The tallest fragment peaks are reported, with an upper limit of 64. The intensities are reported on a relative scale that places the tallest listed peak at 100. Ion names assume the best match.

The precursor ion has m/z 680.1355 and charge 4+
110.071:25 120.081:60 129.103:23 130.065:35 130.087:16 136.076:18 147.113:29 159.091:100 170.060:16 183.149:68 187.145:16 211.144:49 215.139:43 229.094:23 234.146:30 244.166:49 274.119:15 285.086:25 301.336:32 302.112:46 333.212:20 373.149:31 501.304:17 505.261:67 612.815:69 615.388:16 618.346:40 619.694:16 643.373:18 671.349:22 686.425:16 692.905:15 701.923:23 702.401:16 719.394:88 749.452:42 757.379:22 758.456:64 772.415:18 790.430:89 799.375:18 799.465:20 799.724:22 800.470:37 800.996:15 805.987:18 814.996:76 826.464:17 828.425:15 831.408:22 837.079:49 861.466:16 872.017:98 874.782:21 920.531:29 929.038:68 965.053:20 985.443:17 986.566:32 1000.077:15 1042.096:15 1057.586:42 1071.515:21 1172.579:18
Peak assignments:
  147.113 y1+
  234.146 y2+
  333.212 y3+
  505.261 y5+
  618.346 y6+
  719.394 y7+
  790.430 y8+
  861.466 y9+
  758.456 b13++
  814.996 b14++
  872.017 b15++
  929.038 b16++
  619.694 b16+++
  643.373 b17+++
  1000.077 b18++
  129.103 y1-H2O+
  130.087 y1-NH3+
  772.415 y8-H2O+
  692.905 b12-H2O++
  749.452 b13-H2O++
  805.987 b14-H2O++
  920.531 b16-NH3++
  1042.096 b19-NH3++
  215.139 a2+
  183.149 internal-LP-CO
  211.144 internal-LP
  229.094 internal-NN
Top candidate: ELPRPEGLQRLLLINNAATLGDVSK
Confidence: very strong
Modified residues: none | Chemical formula: C119H205N35O37 | Calculated monoisotopic mass: 2716.5236 Da | Precursor error: -3.9 ppm | Cleavages seen: 11 of 24 | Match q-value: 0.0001 | Species: Mus musculus | Residues the ladder does not order: E1-L13, G21-D22

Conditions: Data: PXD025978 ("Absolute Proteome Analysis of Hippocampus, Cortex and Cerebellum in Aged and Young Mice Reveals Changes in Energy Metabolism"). Sampled organism(s): Mus musculus. Enzyme used for proteolysis: trypsin. The mass spectrometer used was Q Exactive HF, with HCD as the fragmentation method.